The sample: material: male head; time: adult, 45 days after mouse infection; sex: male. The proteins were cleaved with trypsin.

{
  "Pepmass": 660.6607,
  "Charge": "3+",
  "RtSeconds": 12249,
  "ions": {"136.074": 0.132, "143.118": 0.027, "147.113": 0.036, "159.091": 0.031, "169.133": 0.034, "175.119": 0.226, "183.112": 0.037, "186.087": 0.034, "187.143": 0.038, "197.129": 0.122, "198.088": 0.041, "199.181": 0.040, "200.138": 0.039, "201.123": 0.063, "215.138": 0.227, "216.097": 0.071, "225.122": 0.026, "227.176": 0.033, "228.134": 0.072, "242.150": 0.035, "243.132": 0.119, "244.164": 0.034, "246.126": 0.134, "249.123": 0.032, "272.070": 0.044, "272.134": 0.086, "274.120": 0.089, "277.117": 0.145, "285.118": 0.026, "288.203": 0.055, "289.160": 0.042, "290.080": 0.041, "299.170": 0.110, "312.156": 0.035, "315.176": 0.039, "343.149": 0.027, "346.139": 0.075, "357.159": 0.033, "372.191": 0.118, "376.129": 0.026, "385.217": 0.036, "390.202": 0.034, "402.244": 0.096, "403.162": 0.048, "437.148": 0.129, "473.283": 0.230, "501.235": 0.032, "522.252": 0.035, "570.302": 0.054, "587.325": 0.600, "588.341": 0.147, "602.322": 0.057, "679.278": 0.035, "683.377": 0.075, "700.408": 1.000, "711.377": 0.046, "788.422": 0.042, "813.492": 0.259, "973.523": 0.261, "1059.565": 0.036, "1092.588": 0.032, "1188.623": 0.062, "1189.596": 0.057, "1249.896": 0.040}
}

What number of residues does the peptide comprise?
Its length is 16 residues.

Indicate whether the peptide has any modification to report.
Yes, list carbamidomethylation on C5 and carbamidomethylation on C9.

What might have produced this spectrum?
ELFEC(cam)ISQC(cam)ILNALNR
Confidence: near certain
Could also be: nothing close

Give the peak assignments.
175.119 = y1, 183.112 = int(IS-18), 186.087 = int(NA), 198.088 = int(SQ-18), 199.181 = int(IL-28), 200.138 = int(LN-28), 201.123 = int(IS), 215.138 = a2, 216.097 = int(SQ), 225.122 = b2-18, 227.176 = int(IL), 228.134 = int(LN), 243.132 = b2, 246.126 = int(C(cam)I-28), 249.123 = int(FE-28), 272.070 = int(EC(cam)-18), 272.134 = y2-17, 274.120 = int(C(cam)I), 277.117 = int(FE), 289.160 = y2, 290.080 = int(EC(cam)), 299.170 = int(LNA), 372.191 = b3-18, 376.129 = int(SQC(cam)), 385.217 = y3-17, 390.202 = b3, 402.244 = y3, 403.162 = int(EC(cam)I), 437.148 = int(FEC(cam)), 473.283 = y4, 501.235 = b4-18, 570.302 = y5-17, 587.325 = y5, 679.278 = b5, 683.377 = y6-17, 700.408 = y6, 813.492 = y7, 973.523 = y8, 1188.623 = y10

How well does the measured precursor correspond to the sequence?
That is an error of -0.1 ppm, since the calculated m/z is 660.6608.

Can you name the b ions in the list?
b2, b3 and b5.

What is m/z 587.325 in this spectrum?
The peak at m/z 587.325 is the ion y5, which here means the last 5 residues (NALNR), charge 1+.